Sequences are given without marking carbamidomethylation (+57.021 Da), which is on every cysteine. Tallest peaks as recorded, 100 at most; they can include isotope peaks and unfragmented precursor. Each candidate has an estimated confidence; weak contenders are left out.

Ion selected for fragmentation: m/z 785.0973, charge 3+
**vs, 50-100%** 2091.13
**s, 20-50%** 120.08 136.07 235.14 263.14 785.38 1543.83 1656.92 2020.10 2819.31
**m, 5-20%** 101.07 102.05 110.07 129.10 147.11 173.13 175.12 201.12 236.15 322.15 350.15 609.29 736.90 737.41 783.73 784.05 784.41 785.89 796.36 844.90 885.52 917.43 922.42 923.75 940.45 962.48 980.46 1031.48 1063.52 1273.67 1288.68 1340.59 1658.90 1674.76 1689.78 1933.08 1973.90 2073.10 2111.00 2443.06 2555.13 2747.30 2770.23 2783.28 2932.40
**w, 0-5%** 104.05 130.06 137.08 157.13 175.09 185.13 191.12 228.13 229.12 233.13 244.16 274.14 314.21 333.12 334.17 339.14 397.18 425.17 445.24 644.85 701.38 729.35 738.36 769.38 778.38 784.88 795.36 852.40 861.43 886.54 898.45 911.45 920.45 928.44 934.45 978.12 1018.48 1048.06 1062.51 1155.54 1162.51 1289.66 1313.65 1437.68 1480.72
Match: YVASYLLAALGGNSSPSAKDIKK (0.99)
Mods: none; Mass error: +0.5 ppm; Cleavages seen: 10 of 22; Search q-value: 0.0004; Observed mass: 2352.270 Da
Peaks accounted for: y1 +K (147.11) | y8 (886.54) | y13 (1288.68) | y13²⁺ (644.85) | y14²⁺ +L (701.38) | y15²⁺ +A (736.90) | y16 +A (1543.83) | y17 +L (1656.92) | y19 +YL (1933.08) | y20 +S (2020.10) | y21 +A (2091.13) | b2 +YV (263.14) | b3 +A (334.17) | y1-H2O (129.10) | y21-H2O (2073.10) | a2 (235.14) | internal-LGG (228.13) | Imm-Y (136.07) | Imm-Y+i (137.08) | a2+i (236.15)

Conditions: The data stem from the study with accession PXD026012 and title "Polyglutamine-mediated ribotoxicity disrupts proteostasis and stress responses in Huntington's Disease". Species in the dataset: Homo sapiens and Mus musculus. Experimental condition: method: HCD, Orbitrap MS/MS peak list (MaxQuant). Enzyme: trypsin. Charge deconvolution was applied to those fragments whose charge was readable.